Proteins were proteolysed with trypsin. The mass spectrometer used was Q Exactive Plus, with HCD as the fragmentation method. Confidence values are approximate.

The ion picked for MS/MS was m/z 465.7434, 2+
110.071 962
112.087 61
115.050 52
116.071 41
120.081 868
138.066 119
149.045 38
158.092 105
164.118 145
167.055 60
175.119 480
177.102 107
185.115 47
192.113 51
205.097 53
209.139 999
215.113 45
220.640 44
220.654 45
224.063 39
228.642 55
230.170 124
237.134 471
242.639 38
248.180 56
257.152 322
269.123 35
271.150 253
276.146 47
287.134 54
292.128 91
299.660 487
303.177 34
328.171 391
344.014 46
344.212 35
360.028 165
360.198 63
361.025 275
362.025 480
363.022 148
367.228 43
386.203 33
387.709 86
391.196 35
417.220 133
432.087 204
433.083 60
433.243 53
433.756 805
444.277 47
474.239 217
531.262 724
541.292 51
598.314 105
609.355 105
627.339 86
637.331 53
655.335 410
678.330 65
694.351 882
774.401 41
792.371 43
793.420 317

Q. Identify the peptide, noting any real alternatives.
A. HVGYAVER [0.98]

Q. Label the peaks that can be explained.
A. {"110.07": "imm(H)", "112.09": "imm(R-NH3)", "158.09": "y1-NH3", "175.12": "y1", "209.14": "a2", "237.13": "b2", "276.15": "b3-H2O", "287.13": "y2-NH3", "292.13": "int(GYA)", "386.20": "y3-NH3", "391.20": "int(VGYA)", "637.33": "y5", "694.35": "y6", "793.42": "y7"}

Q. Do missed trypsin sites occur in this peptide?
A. Zero.

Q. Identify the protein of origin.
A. WD40 repeat domain-containing protein (DQK91_09075, A0A6P1ZGB4), residues 363 to 370.

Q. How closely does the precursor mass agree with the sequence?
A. Error in ppm: +0.4 (calculated m/z 465.7432).